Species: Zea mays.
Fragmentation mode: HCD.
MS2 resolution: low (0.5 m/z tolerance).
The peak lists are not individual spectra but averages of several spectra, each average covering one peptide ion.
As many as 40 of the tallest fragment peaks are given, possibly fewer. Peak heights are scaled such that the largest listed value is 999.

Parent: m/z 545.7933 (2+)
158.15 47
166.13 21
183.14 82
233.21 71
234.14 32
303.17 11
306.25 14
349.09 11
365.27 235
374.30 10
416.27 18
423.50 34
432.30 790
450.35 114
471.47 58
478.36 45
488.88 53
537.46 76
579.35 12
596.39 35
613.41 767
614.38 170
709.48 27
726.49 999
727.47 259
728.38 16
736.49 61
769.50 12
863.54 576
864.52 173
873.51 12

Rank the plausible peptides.
NLHLYQFR (confidence 0.99)

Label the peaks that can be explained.
158.15 is y1-NH3, 365.27 is b3, 432.30 is y3-H2O or y6 2+, 450.35 is y3, 478.36 is b4, 488.88 is y7 2+, 596.39 is y4-NH3, 613.41 is y4, 614.38 is y4 iso1, 709.48 is y5-NH3, 726.49 is y5, 727.47 is y5 iso1, 769.50 is b6, 863.54 is y6, 864.52 is y6 iso1

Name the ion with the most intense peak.
That peak, m/z 726.49, is y5: the last 5 residues (LYQFR), charge 1+.

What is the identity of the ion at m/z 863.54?
The ion observed at m/z 863.54 is y6. It represents the last 6 residues (HLYQFR), charge 1+.

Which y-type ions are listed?
y3, y4, y5, y6 and y7.

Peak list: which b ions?
b3, b4 and b6.